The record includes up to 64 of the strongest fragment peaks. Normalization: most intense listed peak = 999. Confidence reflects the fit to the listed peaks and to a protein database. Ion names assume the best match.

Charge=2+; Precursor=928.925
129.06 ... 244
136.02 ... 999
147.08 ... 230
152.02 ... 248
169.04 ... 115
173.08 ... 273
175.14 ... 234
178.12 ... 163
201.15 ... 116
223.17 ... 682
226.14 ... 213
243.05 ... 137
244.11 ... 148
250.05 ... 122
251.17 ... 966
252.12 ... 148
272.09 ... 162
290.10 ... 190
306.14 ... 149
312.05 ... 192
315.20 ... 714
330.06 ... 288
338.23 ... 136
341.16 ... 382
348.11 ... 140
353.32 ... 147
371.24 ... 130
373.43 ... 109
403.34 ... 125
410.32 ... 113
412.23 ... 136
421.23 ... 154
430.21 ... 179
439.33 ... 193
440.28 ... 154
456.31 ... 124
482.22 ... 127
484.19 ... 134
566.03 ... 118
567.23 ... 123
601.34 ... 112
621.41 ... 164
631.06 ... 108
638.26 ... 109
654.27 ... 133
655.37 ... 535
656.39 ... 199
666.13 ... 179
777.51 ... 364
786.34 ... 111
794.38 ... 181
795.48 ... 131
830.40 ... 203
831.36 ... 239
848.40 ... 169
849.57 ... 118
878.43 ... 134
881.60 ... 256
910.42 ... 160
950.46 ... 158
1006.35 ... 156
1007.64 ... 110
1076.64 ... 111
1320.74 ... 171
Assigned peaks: 147.08 -> y1; 315.20 -> y3; 430.21 -> y4; 655.37 -> y6; 881.60 -> y8; 251.17 -> b2; 338.23 -> b3; 439.33 -> b4; 129.06 -> y1-18; 201.15 -> y2-17; 412.23 -> y4-18; 950.46 -> y9-98; 1320.74 -> y13-98; 421.23 -> b4-18; 878.43 -> b9-98; 601.34 -> b12-98^2+; 223.17 -> a2; 656.39 -> y6 13C
Matches:
1. HLSTPSSVS[+79.9663]PEPQDPAK (0.60)
2. HLSTPSS[+79.9663]VSPEPQDPAK (0.20)
3. HLSTPS[+79.9663]SVSPEPQDPAK (0.10)
4. HLST[+79.9663]PSSVSPEPQDPAK (0.05)
The fragments leave the site open.
Protein: Rho guanine nucleotide exchange factor 12 (Arhgef12, Q8R4H2); Observed mass: 1855.835 Da

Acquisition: The sample is from Mus musculus. Analysis was carried out on Orbitrap Fusion Lumos. Fragment masses are of low resolution, good to about 0.5 m/z.